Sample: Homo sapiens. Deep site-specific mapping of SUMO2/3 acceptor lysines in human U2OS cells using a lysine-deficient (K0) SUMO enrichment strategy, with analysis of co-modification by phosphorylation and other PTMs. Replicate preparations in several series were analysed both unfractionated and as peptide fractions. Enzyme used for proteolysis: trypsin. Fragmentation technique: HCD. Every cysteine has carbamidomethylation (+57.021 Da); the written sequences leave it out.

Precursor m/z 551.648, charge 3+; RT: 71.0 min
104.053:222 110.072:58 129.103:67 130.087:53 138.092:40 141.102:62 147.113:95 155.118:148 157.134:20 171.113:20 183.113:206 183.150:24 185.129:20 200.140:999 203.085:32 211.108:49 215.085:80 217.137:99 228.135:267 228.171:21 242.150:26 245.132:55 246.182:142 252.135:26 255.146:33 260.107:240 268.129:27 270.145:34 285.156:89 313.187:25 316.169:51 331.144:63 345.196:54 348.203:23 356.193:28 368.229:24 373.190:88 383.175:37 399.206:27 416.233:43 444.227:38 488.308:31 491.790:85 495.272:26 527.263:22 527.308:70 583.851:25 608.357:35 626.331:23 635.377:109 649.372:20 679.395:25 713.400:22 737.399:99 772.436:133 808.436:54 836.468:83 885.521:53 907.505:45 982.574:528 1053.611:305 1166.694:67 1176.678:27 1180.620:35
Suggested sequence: NLGAMIAPLHFLEVK [confident, 99%]
Elemental formula: C77H125N19O19S; Calculated mass: 1651.9120 Da; Matched intensity: 78%; Backbone bonds with an ion: 12 of 14; Protein match: Jun dimerization protein 2 (JDP2, Q8WYK2); Position in protein: 42-56; Protein's organism: Homo sapiens; Precursor neutral mass: 1651.922 Da; Stretches of unproven order: N1-L2, L12-E13
Peak assignments: 147.113: y1 | 246.182: y2 | 488.308: y4 | 635.377: y5 | 772.436: y6 | 885.521: y7 | 982.574: y8 | 491.790: y8^2+ | 1053.611: y9 | 527.308: y9^2+ | 1166.694: y10 | 583.851: y10^2+ | 649.372: y11^2+ | 713.400: y13^2+ | 228.135: b2 | 285.156: b3 | 356.193: b4 | 129.103: y1-H2O | 130.087: y1-NH3 | 228.171: y2-H2O | 211.108: b2-NH3 | 268.129: b3-NH3 | 200.140: a2 | 157.134: int(IA-CO) | 171.113: int(LG) | 185.129: int(IA) | 203.085: int(AM) | 217.137: int(MI-CO) | 242.150: int(LGA) | 245.132: int(MI) | 260.107: int(GAM) | 316.169: int(AMI) | 348.203: int(PLH) | 373.190: int(LGAM) | 495.272: int(PLHF) | 527.263: int(HFLE) | 608.357: int(PLHFL) | 737.399: int(PLHFLE) | 104.053: Imm-M | 110.072: Imm-H